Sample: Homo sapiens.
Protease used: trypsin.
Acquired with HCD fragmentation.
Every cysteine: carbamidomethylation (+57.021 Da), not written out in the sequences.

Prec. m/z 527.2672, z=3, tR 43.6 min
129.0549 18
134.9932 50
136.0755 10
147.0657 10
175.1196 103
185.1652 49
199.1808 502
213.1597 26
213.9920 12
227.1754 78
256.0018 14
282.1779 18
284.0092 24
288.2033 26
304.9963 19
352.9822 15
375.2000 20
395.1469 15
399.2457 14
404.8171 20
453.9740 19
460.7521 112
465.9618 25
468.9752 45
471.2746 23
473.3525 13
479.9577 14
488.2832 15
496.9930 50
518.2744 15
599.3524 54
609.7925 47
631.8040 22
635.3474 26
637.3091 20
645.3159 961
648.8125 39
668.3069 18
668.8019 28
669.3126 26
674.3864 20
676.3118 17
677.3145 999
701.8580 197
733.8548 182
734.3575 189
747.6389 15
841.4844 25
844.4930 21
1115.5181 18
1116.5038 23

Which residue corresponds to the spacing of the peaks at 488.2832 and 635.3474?
A difference of 147.0642 is observed; it matches phenylalanine (F), residue mass 147.0684.

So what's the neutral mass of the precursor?
From (m/z − 1.00728) × 3 we get 1578.780 Da.

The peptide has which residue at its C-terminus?
R (arginine).

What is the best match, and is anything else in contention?
LIGNM(+15.99)DREFIAER 0.99

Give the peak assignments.
175.12 y1 +R; 375.20 y3 +AE; 488.28 y4 +I; 635.35 y5 +F; 460.75 y7^2 +RE; 648.81 y10^2 +NM(+15.99)D; 677.31 y11^2 +G; 733.85 y12^2 +I; 227.18 b2 +LI; 645.32 y11-CH4SO^2; 668.31 y11-H2O^2; 668.80 y11-NH3^2; 701.86 y12-CH4SO^2; 199.18 a2; 734.36 y12^2 13C

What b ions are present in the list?
b2.

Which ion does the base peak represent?
Assignment for m/z 677.3145: y11^2, i.e. the last 11 residues (GNMDREFIAER), charge 2+.